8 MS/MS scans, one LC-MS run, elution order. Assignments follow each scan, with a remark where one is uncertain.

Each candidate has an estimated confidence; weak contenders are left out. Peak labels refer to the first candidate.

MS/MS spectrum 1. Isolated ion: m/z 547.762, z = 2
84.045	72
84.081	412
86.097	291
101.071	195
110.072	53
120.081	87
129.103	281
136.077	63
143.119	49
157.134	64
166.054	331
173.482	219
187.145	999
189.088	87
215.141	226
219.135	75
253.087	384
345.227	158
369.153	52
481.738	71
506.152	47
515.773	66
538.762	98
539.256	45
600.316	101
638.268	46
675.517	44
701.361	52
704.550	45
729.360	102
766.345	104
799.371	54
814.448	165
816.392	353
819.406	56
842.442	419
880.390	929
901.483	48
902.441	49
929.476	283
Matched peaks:
y1 +M[+15.9949]: 166.054
y2 +S: 253.087
y6: 766.345
y7 +N: 880.390
b2 +TL: 215.141
b5 +NDR: 600.316
b6 +E: 729.360
b7 +I: 842.442
b8 +S: 929.476
y2-CH4SO: 189.088
y7-CH4SO: 816.392
a2: 187.145
a6: 701.361
a7: 814.448
a8: 901.483
precursor-H2O^2: 538.762
precursor-NH3^2: 539.256
Imm-E-H2O: 84.045
Imm-L/I: 86.097
Hits:
1. TLNDREISM[+15.9949] | 99%

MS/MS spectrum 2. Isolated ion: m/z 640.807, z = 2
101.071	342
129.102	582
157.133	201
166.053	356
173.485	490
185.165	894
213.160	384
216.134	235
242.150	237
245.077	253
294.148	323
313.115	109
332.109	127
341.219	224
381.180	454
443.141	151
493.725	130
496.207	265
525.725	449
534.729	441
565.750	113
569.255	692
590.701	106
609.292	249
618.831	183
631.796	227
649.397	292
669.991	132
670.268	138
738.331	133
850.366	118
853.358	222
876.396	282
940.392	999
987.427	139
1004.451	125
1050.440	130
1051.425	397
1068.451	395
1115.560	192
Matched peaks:
y1 +M[+15.9949]: 166.053
y2 +K: 294.148
y3 +S: 381.180
y4 +D: 496.207
y5 +L: 609.292
y6 +E: 738.331
y7 +D: 853.358
y8 +S: 940.392
y9 +Q: 1068.451
y9^2: 534.729
b2 +VL: 213.160
b3 +Q: 341.219
b10: 1115.560
y8-CH4SO: 876.396
y9-CH4SO: 1004.451
y9-H2O: 1050.440
y9-NH3: 1051.425
y9-H2O^2: 525.725
a2: 185.165
precursor-H2O^2: 631.796
int SK: 216.134
int LQ: 242.150
int DE: 245.077
int SDE: 332.109
Imm-Q: 101.071
Hits:
1. VLQSDELDSKM[+15.9949] | 99%

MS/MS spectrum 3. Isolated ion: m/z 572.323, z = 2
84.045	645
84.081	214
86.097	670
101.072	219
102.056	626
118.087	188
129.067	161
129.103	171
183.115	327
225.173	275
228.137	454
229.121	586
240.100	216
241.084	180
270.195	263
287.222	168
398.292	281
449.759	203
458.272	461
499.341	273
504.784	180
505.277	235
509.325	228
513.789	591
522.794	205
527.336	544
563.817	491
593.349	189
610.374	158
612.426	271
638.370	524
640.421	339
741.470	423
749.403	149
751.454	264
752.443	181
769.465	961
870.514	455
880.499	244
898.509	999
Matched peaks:
y1 +V: 118.087
b2 +RL: 270.195
b3 +K: 398.292
b4 +E: 527.336
b5 +L: 640.421
b6 +E: 769.465
b7 +E: 898.509
b7^2: 449.759
b8^2 +Q: 513.789
y2-H2O: 228.137
y2-NH3: 229.121
b4-H2O: 509.325
b6-H2O: 751.454
b6-NH3: 752.443
b7-H2O: 880.499
b8-H2O^2: 504.784
b8-NH3^2: 505.277
a4: 499.341
a5: 612.426
a6: 741.470
a7: 870.514
precursor-NH3^2: 563.817
Imm-E-H2O: 84.045
Imm-K-NH3: 84.081
Imm-L/I: 86.097
Imm-Q: 101.072
Imm-E: 102.056
Hits:
1. RLKELEEQV | 99%

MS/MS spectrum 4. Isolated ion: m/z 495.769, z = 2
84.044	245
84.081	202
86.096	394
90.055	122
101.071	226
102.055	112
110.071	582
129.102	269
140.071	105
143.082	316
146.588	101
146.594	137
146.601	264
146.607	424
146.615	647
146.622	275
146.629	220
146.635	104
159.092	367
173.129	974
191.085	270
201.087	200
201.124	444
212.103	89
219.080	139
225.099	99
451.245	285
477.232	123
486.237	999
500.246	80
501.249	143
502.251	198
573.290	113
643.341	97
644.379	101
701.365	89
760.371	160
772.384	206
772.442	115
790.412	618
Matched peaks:
y1 +A: 90.055
y7: 790.412
b2 +TV: 201.124
b6: 644.379
b7 +Q: 772.442
b8^2 +E: 451.245
y2-H2O: 201.087
a2: 173.129
Imm-E-H2O: 84.044
Imm-K-NH3: 84.081
Imm-L/I: 86.096
Imm-Q: 101.071
Imm-E: 102.055
Hits:
1. TVMKAIQEA | 99%

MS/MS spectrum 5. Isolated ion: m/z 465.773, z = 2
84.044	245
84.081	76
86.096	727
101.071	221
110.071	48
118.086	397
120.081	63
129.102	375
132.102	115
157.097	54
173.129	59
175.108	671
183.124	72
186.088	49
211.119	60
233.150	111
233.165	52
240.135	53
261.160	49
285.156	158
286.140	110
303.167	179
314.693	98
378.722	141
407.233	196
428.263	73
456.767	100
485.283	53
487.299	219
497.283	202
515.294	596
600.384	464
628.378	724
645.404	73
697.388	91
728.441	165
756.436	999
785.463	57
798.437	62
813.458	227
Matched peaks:
y1 +V: 118.086
y2 +G: 175.108
y3 +Q: 303.167
b4: 428.263
b5 +S: 515.294
b6 +I: 628.378
b6^2: 314.693
b7 +Q: 756.436
b7^2: 378.722
b8 +G: 813.458
b8^2: 407.233
y2-H2O: 157.097
y3-H2O: 285.156
y3-NH3: 286.140
b2-NH3: 211.119
b5-H2O: 497.283
a5: 487.299
a6: 600.384
a7: 728.441
a8: 785.463
precursor-H2O^2: 456.767
int QG: 186.088
Imm-Q-NH3: 84.044
Imm-L/I: 86.096
Imm-Q: 101.071
Hits:
1. RALSSIQGV | 99%

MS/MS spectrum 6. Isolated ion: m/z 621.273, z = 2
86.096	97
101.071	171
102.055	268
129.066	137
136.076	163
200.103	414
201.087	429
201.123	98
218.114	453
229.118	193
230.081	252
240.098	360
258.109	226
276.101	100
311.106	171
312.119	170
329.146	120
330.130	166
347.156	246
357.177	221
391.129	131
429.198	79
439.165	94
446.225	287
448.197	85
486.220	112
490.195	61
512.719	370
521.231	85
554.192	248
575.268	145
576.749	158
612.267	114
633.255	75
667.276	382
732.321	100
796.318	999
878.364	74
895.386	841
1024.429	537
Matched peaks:
y2 +QA: 218.114
y3 +E: 347.156
y4 +V: 446.225
y5 +E: 575.268
b2 +YM[+15.9949]: 311.106
b3 +Q: 439.165
b4 +D: 554.192
b5 +L: 667.276
b6 +E: 796.318
b7 +V: 895.386
b8 +E: 1024.429
y2-H2O: 200.103
y2-NH3: 201.087
y3-H2O: 329.146
y3-NH3: 330.130
y4-NH3: 429.198
b4-CH4SO: 490.195
b6-CH4SO: 732.321
b7-NH3: 878.364
precursor-H2O^2: 612.267
int DL-CO: 201.123
int DL: 229.118
int EQ-H2O: 240.098
int EQ: 258.109
int M[+15.9949]Q: 276.101
int QDL: 357.177
int M[+15.9949]QD: 391.129
int QDLE: 486.220
Imm-L/I: 86.096
Imm-Q: 101.071
Imm-E: 102.055
Imm-Y: 136.076
Hits:
1. YM[+15.9949]QDLEVEQA | 99%

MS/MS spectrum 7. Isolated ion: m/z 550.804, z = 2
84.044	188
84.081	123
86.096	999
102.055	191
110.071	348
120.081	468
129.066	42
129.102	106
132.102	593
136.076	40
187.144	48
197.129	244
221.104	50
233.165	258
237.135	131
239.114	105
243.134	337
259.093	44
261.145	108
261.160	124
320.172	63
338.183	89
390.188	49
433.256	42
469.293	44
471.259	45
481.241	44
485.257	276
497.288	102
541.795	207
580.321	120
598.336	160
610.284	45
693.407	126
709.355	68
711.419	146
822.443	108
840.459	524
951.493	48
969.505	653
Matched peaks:
y1 +I: 132.102
y2 +E: 261.145
y3 +E: 390.188
b2 +FI: 261.160
b4 +VH: 497.288
b5 +T: 598.336
b6 +I: 711.419
b7 +E: 840.459
b8 +E: 969.505
b8^2: 485.257
y2-H2O: 243.134
b5-H2O: 580.321
b6-H2O: 693.407
b8-H2O: 951.493
a2: 233.165
a4: 469.293
precursor-H2O^2: 541.795
int HT-H2O: 221.104
int VH: 237.135
int HT: 239.114
int EE: 259.093
int VHT-H2O: 320.172
int VHT: 338.183
int HTIE: 481.241
Imm-E-H2O: 84.044
Imm-L/I: 86.096
Imm-E: 102.055
Imm-H: 110.071
Imm-F: 120.081
Hits:
1. FIVHTIEEI | 99%

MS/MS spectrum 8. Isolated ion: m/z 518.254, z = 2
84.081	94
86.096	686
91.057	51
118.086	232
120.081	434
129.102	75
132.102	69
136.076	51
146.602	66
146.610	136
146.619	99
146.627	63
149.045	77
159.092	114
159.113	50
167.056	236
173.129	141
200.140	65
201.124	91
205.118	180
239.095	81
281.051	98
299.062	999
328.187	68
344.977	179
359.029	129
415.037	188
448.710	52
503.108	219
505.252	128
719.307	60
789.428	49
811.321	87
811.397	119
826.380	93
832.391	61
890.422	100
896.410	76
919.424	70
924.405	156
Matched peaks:
y1 +V: 118.086
y2 +S: 205.118
b2 +SL: 201.124
a2: 173.129
Imm-L/I: 86.096
Imm-F: 120.081
Hits:
1. SLPEFQESV | 50%
2. SLWESDISV | 10%

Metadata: This sample is of Homo sapiens origin. No protease digestion was performed before the peptides were measured. Note that the data were acquired on Orbitrap Fusion with HCD fragmentation.